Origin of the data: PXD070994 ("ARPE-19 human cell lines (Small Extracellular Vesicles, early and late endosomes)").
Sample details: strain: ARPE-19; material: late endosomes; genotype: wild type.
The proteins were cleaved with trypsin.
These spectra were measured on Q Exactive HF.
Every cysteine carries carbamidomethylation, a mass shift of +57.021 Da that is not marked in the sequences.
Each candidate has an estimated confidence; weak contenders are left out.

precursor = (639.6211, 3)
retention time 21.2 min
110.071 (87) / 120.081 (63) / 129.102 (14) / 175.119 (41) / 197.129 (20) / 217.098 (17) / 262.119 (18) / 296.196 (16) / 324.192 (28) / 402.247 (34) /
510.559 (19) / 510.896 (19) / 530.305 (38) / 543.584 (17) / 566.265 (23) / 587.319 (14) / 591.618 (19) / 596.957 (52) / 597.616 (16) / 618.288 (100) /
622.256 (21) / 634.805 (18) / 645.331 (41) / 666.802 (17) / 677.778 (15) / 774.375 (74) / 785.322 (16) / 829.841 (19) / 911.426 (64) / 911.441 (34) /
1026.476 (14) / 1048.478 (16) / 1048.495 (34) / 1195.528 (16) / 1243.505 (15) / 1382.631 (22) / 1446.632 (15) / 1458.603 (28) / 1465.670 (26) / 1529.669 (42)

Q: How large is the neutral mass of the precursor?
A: The expression (m/z − 1.00728) × 3 evaluates to 1915.841 Da.

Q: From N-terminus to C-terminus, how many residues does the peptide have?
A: The peptide is 15 residues long.

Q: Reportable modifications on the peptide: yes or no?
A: Yes, the peptide has cyclisation to pyroglutamate on the N-terminus, oxidation on M4 and oxidation on M7.

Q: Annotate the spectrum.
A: 175.12 (y1), 402.25 (y3), 530.31 (y4), 645.33 (y5), 774.38 (y6), 911.43 (y7), 1048.50 (y8), 1195.53 (y9), 666.80 (y10^2+), 1446.63 (y11), 324.19 (b3), 1382.63 (y11-64), 1529.67 (y12-64), 197.13 (a2), 296.20 (a3), 618.29 (p-64^3+), 110.07 (immonium H)

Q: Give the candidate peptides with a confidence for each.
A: {"(pyro)-QLVM(ox)NHM(ox)HHEDQQVR": "99%"}

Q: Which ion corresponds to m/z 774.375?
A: Ion: y6. m/z: 774.375. Corresponds to the last 6 residues (EDQQVR), charge 1+.

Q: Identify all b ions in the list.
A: b3.

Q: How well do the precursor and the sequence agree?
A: Theory gives m/z 639.6212; the error is then -0.1 ppm.